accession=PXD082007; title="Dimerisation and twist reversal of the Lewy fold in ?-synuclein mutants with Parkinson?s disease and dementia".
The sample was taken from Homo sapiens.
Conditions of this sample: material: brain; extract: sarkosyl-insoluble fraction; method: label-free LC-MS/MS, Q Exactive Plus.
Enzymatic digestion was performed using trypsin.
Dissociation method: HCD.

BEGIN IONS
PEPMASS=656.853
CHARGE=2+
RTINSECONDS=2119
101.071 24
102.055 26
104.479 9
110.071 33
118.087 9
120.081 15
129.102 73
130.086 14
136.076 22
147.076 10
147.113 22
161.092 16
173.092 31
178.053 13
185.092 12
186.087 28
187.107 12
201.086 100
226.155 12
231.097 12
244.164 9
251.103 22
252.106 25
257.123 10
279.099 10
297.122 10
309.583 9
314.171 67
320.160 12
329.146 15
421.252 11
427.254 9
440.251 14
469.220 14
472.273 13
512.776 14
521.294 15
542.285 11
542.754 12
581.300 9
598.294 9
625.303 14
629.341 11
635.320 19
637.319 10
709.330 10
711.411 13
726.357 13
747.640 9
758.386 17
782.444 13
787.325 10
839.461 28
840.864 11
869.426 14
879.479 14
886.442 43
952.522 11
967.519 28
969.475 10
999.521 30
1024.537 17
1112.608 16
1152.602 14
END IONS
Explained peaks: 161.092 is y(2) | 758.386 is y(7) | 886.442 is y(8) | 999.521 is y(9) | 1112.608 is y(10) | 201.086 is b(2) | 314.171 is b(3) | 427.254 is b(4) | 711.411 is b(6) | 839.461 is b(7) | 967.519 is b(8) | 1024.537 is b(9) | 512.776 is b(9) 2+ | 1152.602 is b(10) | 329.146 is y(4)-NH3 | 869.426 is y(8)-NH3 | 173.092 is a(2) | 257.123 is internal GQA | 101.071 is imm Q | 102.055 is imm E
Top hit: AELLQRQQGQAA - almost certain
Formula: C54H93N19O19
Calculated mass: 1311.6895 Da
Matched intensity: 45%
Bond coverage: 9 of 11
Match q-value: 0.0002
Protein match: Protein bassoon (BSN, Q9UPA5)
Residues: 1195-1206
Organism: Homo sapiens
Peptide ends: one end was not made by the enzyme
Stretches of unproven order: A1-E2